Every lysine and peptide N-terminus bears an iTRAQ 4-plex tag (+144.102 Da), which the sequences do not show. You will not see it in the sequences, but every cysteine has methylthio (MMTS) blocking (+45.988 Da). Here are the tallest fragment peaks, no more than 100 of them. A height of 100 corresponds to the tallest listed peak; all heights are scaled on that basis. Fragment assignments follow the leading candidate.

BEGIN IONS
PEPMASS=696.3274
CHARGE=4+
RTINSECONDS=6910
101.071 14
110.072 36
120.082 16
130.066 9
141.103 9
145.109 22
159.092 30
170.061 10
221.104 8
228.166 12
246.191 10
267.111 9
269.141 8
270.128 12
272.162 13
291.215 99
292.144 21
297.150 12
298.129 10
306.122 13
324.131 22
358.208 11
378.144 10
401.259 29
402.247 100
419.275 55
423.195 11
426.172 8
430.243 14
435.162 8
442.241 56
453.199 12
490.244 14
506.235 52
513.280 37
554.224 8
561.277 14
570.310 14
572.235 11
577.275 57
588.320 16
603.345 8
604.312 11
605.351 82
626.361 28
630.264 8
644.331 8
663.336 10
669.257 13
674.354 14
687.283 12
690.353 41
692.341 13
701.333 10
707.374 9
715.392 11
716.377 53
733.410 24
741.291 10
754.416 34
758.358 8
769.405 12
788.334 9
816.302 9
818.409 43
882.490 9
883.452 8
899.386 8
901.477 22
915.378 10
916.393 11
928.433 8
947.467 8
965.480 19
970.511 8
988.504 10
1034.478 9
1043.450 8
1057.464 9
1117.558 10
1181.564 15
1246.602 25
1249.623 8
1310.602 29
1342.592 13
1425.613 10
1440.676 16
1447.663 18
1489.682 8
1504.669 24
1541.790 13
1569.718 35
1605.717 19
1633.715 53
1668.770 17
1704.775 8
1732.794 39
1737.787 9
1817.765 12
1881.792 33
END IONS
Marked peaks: {"immonium Q": 101.071, "immonium H": 110.072, "immonium F": 120.082, "cleaved tag": 145.109, "immonium W": 159.092, "y1": 291.215, "b1": 292.144, "internal EHG": 324.131, "y2-H2O": 401.259, "y2-NH3": 402.247, "y2": 419.275, "internal HGEV": 423.195, "b3-CH4SO": 442.241, "b3": 506.235, "b4-CH4SO": 513.280, "b4": 577.275, "y3-NH3": 588.320, "y3": 605.351, "b5-CH4SO": 626.361, "b5": 690.353, "y4-NH3": 716.377, "y4": 733.410, "b6-CH4SO": 754.416, "b6": 818.409, "b7-H2O": 947.467, "b7": 965.480, "b9-CH4SO": 1117.558, "b9": 1181.564, "b10-CH4SO": 1246.602, "b10": 1310.602, "b12-CH4SO": 1440.676, "b11": 1447.663, "b12": 1504.669, "b13-CH4SO": 1569.718, "b13": 1633.715, "b14": 1732.794, "b15": 1881.792}
Peptide call: M[Oxidation]VDALQFSEEHGEVCPAQWQK (almost certain, 99%)
Theoretical neutral mass: 2781.2804 Da | Mass error: +0.0 ppm | Intensity explained: 66% | Cleavages seen: 17 of 20 | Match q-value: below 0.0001 | Protein match: Thioredoxin peroxidase (DN052_02080, A0A2W1KHJ0) | Species: Acidithiobacillus ferrooxidans | Observed mass: 2781.280 Da | Residues the ladder does not order: V2-D3, S8-E9, P16-A17

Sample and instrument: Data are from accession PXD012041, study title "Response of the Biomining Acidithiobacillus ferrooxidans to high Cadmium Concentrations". Species: Acidithiobacillus ferrooxidans ATCC 53993. The sample: strain: ATCC 53993; material: cells; itraq mix: control (114), adapted to 100 mM CdSO4 (115), 60 min shock in 75 mM CdSO4 (116). The digest was prepared with trypsin. The measurements were made on TripleTOF 5600.